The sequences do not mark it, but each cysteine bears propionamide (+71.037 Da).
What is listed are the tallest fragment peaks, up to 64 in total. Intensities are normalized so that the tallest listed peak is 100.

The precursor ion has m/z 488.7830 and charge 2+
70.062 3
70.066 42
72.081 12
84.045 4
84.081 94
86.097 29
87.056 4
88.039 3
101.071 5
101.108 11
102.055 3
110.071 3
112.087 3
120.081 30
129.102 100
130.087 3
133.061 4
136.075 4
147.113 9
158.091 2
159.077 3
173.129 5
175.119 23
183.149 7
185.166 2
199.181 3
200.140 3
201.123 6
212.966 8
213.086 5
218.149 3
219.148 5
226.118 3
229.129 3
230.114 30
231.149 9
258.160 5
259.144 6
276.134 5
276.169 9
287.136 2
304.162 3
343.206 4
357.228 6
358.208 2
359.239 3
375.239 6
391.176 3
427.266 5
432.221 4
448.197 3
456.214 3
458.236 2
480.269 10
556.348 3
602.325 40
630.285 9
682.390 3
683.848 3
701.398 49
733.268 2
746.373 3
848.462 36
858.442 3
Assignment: KFVGLQER
Confidence: 99%
Mods: none | Error: +1.3 ppm | Bond coverage: 6 of 7 | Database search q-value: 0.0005 | From protein: Epoxide hydrolase 1 (EPHX1, A0A3Q1M9R4) | Position in protein: 502-509 | Species: Bos taurus | Stretches of unproven order: G4-L5
Interpreted peaks: 84.081 -> immonium K-NH3, 701.398 -> y6, 602.325 -> y5, 848.462 -> y7, 120.081 -> immonium F, 86.097 -> immonium L/I, 175.119 -> y1, 72.081 -> immonium V, 101.108 -> a1, 480.269 -> parent-NH3++, 276.169 -> b2, 259.144 -> b2-NH3, 357.228 -> b3-H2O, 375.239 -> b3, 101.071 -> immonium Q, 258.160 -> b2-H2O, 432.221 -> y3, 84.045 -> immonium E-H2O, 112.087 -> immonium R-NH3, 304.162 -> y2, 102.055 -> immonium E, 287.136 -> y2-NH3, 158.091 -> y1-NH3, 358.208 -> b3-NH3

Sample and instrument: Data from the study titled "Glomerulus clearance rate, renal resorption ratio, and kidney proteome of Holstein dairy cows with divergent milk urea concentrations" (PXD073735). The sample was obtained from Bos taurus. The sample: strain: German Holstein; material: kidney cortex and medulla; medium: total mixed ration, 15% crude protein. The sample was digested using trypsin. Recorded on Q Exactive HF.